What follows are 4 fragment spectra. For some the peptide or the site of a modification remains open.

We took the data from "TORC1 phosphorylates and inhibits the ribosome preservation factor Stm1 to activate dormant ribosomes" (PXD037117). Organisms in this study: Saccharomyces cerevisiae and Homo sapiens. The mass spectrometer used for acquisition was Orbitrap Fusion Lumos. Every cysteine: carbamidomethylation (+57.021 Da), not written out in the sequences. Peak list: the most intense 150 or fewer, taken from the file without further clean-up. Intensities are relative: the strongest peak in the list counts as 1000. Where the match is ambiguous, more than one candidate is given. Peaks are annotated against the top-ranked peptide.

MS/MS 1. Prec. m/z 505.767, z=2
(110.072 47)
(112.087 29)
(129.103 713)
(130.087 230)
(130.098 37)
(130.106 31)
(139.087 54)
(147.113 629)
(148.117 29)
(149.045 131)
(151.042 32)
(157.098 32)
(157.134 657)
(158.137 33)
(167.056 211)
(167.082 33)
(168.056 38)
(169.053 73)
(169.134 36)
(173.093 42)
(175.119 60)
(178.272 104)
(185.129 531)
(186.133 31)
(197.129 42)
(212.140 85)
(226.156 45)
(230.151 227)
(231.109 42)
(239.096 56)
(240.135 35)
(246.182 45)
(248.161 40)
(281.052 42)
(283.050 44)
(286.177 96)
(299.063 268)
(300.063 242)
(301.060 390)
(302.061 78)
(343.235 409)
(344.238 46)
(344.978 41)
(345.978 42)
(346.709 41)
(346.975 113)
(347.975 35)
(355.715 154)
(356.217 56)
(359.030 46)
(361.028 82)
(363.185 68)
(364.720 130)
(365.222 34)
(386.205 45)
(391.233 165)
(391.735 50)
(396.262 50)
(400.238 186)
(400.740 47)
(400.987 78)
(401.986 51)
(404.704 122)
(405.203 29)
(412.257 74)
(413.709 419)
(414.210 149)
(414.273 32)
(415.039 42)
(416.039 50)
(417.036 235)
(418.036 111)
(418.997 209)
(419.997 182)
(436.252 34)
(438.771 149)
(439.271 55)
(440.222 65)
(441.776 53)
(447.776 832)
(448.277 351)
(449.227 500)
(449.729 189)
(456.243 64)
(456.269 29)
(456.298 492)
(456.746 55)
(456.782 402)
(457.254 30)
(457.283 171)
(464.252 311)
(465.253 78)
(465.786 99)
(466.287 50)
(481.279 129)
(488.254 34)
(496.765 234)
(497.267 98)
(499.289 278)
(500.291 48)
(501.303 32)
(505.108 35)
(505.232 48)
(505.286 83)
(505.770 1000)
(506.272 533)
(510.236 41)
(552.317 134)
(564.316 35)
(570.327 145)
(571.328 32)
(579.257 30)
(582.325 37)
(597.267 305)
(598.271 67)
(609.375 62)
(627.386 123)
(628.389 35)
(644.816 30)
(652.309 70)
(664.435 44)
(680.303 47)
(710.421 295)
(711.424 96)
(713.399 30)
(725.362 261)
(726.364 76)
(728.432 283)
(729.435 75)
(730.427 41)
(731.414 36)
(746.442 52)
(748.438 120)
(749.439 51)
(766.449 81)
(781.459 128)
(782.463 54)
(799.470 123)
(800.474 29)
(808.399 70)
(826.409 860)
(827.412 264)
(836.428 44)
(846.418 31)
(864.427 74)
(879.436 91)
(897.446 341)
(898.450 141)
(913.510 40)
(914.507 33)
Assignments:
147.113 → y1
246.182 → y2
343.235 → y3
510.236 → y4
597.267 → y5
725.362 → y6
363.185 → y6^2+
826.409 → y7
413.709 → y7^2+
897.446 → y8
449.227 → y8^2+
185.129 → b2
286.177 → b3
414.273 → b4
501.303 → b5
864.427 → b8
129.103 → y1-H2O
130.087 → y1-NH3
412.257 → y4-H3PO4
499.289 → y5-H3PO4
579.257 → y5-H2O
627.386 → y6-H3PO4
728.432 → y7-H3PO4
808.399 → y7-H2O
364.720 → y7-H3PO4^2+
404.704 → y7-H2O^2+
799.470 → y8-H3PO4
879.436 → y8-H2O
400.238 → y8-H3PO4^2+
440.222 → y8-H2O^2+
396.262 → b4-H2O
570.327 → b6-H3PO4
766.449 → b8-H3PO4
846.418 → b8-H2O
157.134 → a2
836.428 → a8
456.782 → precursor-H3PO4^2+
496.765 → precursor-H2O^2+
505.770 → precursor^2+
169.134 → internal PV-CO
173.093 → internal AT
197.129 → internal PV
212.140 → internal TK-H2O
230.151 → internal TK
130.106 → y1-H2O iso1
148.117 → y1 iso1
158.137 → a2 iso1
186.133 → b2 iso1
344.238 → y3 iso1
365.222 → y7-H3PO4^2+ iso1
400.740 → y8-H3PO4^2+ iso1
405.203 → y7-H2O^2+ iso1
414.210 → y7^2+ iso1
449.729 → y8^2+ iso1
457.283 → precursor-H3PO4^2+ iso1
497.267 → precursor-H2O^2+ iso1
500.291 → y5-H3PO4 iso1
506.272 → precursor^2+ iso1
571.328 → b6-H3PO4 iso1
598.271 → y5 iso1
628.389 → y6-H3PO4 iso1
726.364 → y6 iso1
729.435 → y7-H3PO4 iso1
730.427 → y7-H3PO4 iso2
800.474 → y8-H3PO4 iso1
827.412 → y7 iso1
898.450 → y8 iso1
Hits:
1. LATKSS[Phospho]PVK [98%]
Chemical formula: C41H76N11O16P; Calculated mass: 1009.5209 Da; Residues whose order the peaks leave open: none

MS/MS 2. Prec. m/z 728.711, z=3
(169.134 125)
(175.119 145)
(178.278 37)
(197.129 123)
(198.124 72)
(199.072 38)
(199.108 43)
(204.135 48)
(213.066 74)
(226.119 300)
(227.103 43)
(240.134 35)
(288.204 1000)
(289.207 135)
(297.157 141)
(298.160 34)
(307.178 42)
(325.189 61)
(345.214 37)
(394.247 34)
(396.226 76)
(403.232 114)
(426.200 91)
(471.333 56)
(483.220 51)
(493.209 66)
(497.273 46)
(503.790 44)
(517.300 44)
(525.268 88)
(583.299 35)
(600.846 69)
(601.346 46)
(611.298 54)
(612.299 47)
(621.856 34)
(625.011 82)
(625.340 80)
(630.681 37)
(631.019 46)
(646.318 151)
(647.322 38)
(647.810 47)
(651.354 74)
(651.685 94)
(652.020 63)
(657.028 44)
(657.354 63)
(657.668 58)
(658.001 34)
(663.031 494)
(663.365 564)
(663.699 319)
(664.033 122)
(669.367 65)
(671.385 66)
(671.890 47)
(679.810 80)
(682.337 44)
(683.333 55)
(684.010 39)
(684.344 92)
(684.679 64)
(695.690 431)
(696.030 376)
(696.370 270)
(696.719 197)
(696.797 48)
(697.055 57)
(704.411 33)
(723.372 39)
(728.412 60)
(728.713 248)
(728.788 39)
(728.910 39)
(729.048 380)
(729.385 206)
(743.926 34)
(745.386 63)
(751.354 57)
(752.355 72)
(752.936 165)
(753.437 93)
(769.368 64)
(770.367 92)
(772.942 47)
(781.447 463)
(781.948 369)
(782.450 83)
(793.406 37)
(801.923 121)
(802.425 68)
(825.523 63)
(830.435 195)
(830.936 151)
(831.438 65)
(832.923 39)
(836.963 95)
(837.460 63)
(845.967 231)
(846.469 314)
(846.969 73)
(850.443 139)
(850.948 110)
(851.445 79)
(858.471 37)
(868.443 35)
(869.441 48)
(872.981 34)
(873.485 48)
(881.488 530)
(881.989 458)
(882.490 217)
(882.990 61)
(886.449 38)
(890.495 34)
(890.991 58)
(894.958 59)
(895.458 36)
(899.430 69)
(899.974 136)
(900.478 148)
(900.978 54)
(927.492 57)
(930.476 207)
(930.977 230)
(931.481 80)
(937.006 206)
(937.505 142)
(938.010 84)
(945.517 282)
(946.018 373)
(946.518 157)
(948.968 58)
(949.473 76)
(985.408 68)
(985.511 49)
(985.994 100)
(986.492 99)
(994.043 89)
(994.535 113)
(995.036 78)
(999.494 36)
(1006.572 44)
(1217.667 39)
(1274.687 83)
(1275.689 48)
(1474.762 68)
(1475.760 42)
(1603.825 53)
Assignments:
175.119 → y1
288.204 → y2
403.232 → y3
646.318 → y6
745.386 → y7
858.471 → y8
801.923 → y14^2+
830.435 → y15^2+
894.958 → y16^2+
930.476 → y17^2+
695.690 → y19^3+
197.129 → b2
325.189 → b3
396.226 → b4
525.268 → b5
948.968 → b18^2+
927.492 → y9-H3PO4
704.411 → y13-H3PO4^2+
752.936 → y14-H3PO4^2+
793.406 → y14-NH3^2+
781.447 → y15-H3PO4^2+
845.967 → y16-H3PO4^2+
881.488 → y17-H3PO4^2+
945.517 → y18-H3PO4^2+
985.994 → y18-NH3^2+
994.043 → y19-H3PO4^2+
307.178 → b3-H2O
671.385 → b13-H3PO4^2+
899.974 → b18-H3PO4^2+
169.134 → a2
497.273 → a5
728.713 → precursor^3+
198.124 → internal PQ-CO
226.119 → internal PQ
297.157 → internal PQA
426.200 → internal PQAE
483.220 → internal PQAEG
289.207 → y2 iso1
298.160 → internal PQA iso1
647.322 → y6 iso1
671.890 → b13-H3PO4^2+ iso1
696.030 → y19^3+ iso1
696.370 → y19^3+ iso2
729.048 → precursor^3+ iso1
729.385 → precursor^3+ iso2
753.437 → y14-H3PO4^2+ iso1
781.948 → y15-H3PO4^2+ iso1
782.450 → y15-H3PO4^2+ iso2
802.425 → y14^2+ iso1
830.936 → y15^2+ iso1
831.438 → y15^2+ iso2
846.469 → y16-H3PO4^2+ iso1
846.969 → y16-H3PO4^2+ iso2
881.989 → y17-H3PO4^2+ iso1
882.490 → y17-H3PO4^2+ iso2
882.990 → y17-H3PO4^2+ iso3
895.458 → y16^2+ iso1
900.478 → b18-H3PO4^2+ iso1
900.978 → b18-H3PO4^2+ iso2
930.977 → y17^2+ iso1
931.481 → y17^2+ iso2
946.018 → y18-H3PO4^2+ iso1
946.518 → y18-H3PO4^2+ iso2
949.473 → b18^2+ iso1
986.492 → y18-NH3^2+ iso1
994.535 → y19-H3PO4^2+ iso1
995.036 → y19-H3PO4^2+ iso2
Hits:
1. VPQAEGPPKRVS[Phospho]LVGADDLR [99%]
Chemical formula: C91H155N28O32P; Calculated mass: 2183.1100 Da; Residues whose order the peaks leave open: P7-S12, G15-D17

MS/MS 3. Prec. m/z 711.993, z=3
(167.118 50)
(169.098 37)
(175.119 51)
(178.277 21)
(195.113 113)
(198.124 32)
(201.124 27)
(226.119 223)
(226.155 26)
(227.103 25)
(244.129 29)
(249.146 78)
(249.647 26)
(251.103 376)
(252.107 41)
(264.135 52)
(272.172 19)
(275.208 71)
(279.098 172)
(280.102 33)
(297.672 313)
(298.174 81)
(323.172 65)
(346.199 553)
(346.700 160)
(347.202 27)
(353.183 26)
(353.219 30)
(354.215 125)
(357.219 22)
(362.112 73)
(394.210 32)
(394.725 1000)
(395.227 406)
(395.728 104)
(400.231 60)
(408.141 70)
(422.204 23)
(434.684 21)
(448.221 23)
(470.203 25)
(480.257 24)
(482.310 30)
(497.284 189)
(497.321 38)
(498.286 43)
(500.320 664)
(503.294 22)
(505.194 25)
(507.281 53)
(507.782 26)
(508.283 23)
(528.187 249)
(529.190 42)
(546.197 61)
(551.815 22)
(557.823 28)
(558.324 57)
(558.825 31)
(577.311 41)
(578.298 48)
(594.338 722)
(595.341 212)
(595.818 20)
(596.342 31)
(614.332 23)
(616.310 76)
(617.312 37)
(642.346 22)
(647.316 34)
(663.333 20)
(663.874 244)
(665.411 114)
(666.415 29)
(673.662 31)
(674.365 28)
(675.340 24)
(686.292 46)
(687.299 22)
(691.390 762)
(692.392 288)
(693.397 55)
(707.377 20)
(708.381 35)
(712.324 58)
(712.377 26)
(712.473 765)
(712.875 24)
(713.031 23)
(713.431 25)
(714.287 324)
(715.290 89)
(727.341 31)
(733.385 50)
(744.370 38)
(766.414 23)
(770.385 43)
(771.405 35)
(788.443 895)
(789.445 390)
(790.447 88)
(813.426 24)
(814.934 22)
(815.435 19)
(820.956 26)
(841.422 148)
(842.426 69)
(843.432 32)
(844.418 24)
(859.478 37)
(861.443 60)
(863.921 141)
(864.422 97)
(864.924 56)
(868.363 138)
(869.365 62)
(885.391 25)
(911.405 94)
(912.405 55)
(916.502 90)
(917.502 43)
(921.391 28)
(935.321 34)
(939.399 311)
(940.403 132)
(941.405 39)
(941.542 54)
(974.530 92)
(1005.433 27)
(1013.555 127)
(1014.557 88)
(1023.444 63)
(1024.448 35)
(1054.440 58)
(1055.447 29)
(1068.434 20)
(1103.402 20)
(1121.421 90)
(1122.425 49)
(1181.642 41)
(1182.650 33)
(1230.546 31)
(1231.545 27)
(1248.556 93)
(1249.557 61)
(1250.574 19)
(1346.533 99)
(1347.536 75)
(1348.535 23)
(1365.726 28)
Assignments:
175.119 → y1
400.231 → y3
497.284 → y4
249.146 → y4^2+
594.338 → y5
297.672 → y5^2+
691.390 → y6
346.199 → y6^2+
788.443 → y7
394.725 → y7^2+
859.478 → y8
916.502 → y9
1013.555 → y10
507.281 → y10^2+
1181.642 → y12
1365.726 → y14
863.921 → y17^2+
279.098 → b2
408.141 → b3
505.194 → b4
1121.421 → b10
1346.533 → b13
480.257 → y4-NH3
577.311 → y5-NH3
674.365 → y6-NH3
766.414 → y16-H3PO4^2+
814.934 → y17-H3PO4^2+
935.321 → b8-H2O
1023.444 → b10-H3PO4
1103.402 → b10-H2O
1248.556 → b13-H3PO4
251.103 → a2
167.118 → internal PP-CO
169.098 → internal PA
195.113 → internal PP
198.124 → internal PQ-CO
226.119 → internal PQ
227.103 → internal EP
323.172 → internal PPQ
353.183 → internal PSPA
362.112 → internal PPS[Phospho]
394.210 → internal PAPGA
546.197 → internal PPS[Phospho]PS
614.332 → internal PPPPPQ
249.647 → y4^2+ iso1
252.107 → a2 iso1
280.102 → b2 iso1
298.174 → y5^2+ iso1
346.700 → y6^2+ iso1
347.202 → y6^2+ iso2
395.227 → y7^2+ iso1
395.728 → y7^2+ iso2
498.286 → y4 iso1
507.782 → y10^2+ iso1
508.283 → y10^2+ iso2
595.341 → y5 iso1
596.342 → y5 iso2
692.392 → y6 iso1
693.397 → y6 iso2
789.445 → y7 iso1
790.447 → y7 iso2
815.435 → y17-H3PO4^2+ iso1
864.422 → y17^2+ iso1
864.924 → y17^2+ iso2
917.502 → y9 iso1
1014.557 → y10 iso1
1024.448 → b10-H3PO4 iso1
1122.425 → b10 iso1
1182.650 → y12 iso1
1249.557 → b13-H3PO4 iso1
1250.574 → b13-H3PO4 iso2
1347.536 → b13 iso1
1348.535 → b13 iso2
Hits:
1. DYEPPS[Phospho]PSPAPGAPPPPPQR [85%]
2. DYEPPSPS[Phospho]PAPGAPPPPPQR [15%]
The doubt is over which residue is modified.
Chemical formula: C93H137N24O32P; Calculated mass: 2132.9568 Da; Residues whose order the peaks leave open: D1-Y2, P5-S6, P7-S8, P9-A10, P18-Q19

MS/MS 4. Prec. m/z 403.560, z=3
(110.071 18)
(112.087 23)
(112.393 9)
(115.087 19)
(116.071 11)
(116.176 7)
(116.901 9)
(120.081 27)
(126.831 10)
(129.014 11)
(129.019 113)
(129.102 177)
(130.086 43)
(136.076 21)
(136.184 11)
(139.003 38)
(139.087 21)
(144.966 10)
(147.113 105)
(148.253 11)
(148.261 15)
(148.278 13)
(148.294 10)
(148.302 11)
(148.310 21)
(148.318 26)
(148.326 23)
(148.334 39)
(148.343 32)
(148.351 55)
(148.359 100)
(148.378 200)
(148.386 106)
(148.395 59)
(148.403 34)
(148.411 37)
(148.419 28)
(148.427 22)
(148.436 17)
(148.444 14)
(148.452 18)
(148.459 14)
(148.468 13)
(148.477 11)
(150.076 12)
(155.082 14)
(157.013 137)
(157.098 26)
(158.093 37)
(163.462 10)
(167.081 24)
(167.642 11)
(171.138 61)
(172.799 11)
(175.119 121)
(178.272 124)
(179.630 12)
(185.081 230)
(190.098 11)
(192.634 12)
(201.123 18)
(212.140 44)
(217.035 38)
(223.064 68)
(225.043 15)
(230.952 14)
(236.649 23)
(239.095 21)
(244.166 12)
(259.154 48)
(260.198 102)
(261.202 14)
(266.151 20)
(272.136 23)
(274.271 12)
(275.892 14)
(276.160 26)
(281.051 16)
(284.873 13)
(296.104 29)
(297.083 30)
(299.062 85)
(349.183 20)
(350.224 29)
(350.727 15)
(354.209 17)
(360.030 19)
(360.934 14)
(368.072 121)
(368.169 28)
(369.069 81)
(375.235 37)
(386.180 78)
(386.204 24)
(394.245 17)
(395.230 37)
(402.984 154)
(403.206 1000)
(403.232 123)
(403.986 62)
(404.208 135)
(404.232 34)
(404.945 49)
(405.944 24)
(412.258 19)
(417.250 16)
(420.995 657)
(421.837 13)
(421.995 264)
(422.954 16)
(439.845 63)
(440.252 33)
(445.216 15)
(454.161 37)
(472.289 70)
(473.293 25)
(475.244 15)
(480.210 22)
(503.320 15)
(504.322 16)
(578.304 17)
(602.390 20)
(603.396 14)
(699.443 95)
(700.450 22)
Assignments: none
Hits: not identified